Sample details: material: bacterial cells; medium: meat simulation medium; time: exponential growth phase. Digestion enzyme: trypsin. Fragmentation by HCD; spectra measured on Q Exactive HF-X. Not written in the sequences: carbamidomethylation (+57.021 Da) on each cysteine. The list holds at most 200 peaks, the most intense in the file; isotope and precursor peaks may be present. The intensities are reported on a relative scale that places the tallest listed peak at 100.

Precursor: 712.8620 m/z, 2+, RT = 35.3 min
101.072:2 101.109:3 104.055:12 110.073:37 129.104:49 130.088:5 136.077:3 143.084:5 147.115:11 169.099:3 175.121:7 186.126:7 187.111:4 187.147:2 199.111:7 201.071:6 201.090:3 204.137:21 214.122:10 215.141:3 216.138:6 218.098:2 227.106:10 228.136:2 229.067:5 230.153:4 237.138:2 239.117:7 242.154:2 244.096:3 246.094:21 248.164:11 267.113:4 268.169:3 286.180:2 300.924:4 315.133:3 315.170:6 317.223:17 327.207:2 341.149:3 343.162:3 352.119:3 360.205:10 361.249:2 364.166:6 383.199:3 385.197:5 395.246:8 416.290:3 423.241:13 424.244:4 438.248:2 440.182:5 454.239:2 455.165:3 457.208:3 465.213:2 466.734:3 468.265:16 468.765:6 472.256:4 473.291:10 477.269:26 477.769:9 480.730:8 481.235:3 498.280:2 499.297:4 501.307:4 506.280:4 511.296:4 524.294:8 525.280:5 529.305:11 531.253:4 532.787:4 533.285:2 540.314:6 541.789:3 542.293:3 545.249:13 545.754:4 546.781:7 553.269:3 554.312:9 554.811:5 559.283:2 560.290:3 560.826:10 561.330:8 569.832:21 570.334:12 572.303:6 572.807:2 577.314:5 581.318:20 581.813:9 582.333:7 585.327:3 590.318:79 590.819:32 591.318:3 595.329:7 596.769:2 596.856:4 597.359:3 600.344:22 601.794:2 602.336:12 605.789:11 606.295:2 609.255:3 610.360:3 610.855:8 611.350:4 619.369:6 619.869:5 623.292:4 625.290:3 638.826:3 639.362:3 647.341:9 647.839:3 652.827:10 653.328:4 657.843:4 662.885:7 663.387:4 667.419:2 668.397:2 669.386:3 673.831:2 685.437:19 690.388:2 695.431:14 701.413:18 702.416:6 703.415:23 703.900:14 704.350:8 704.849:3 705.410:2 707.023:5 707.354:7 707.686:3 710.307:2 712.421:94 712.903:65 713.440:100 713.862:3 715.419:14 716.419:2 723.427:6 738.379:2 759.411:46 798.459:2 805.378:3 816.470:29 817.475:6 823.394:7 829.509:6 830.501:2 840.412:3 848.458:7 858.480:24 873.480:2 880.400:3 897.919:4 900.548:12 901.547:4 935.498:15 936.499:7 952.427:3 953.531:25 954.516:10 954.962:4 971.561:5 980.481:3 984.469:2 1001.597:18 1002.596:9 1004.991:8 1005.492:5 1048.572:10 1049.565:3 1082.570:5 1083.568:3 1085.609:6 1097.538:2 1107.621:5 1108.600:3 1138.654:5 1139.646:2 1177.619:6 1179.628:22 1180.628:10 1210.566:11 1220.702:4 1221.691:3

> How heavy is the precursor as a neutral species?
Applying (m/z − 1.00728) × 2 yields 1423.709 Da.

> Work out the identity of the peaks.
175.121	y1
360.205	y3
473.291	y4
602.336	y5
715.419	y6
816.470	y7
953.531	y8
477.269	y8^2+
1082.570	y9
541.789	y9^2+
1179.628	y10
590.318	y10^2+
647.341	y11^2+
246.094	b2
609.255	b5
710.307	b6
823.394	b7
952.427	b8
798.459	y7-H2O
468.265	y8-H2O^2+
532.787	y9-H2O^2+
581.318	y10-H2O^2+
638.826	y11-NH3^2+
229.067	b2-NH3
455.165	b4-NH3
805.378	b7-H2O
218.098	a2
704.350	precursor-NH3^2+
341.149	int NPE
364.166	int PEH
465.213	int PEHT
101.072	Imm-Q
104.055	Imm-M
110.073	Imm-H
468.765	y8-H2O^2+ 13C
477.769	y8^2+ 13C
533.285	y9-H2O^2+ 13C
542.293	y9^2+ 13C
590.819	y10^2+ 13C
591.318	y10^2+ 13C2
647.839	y11^2+ 13C
704.849	precursor-NH3^2+ 13C
716.419	y6 13C
817.475	y7 13C
1083.568	y9 13C
1180.628	y10 13C

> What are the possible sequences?
MNPEHTIEIGQR
Certainty: 99%
Probably co-isolated: KTIDDSYHELSGTNNTITK, 3+, precursor 713.03. Ions: y1 147.115, b2 230.153, y2 248.164, y3 361.249, y6 690.388, y8 848.458, y9 935.498, y10 1048.572, y11 1177.619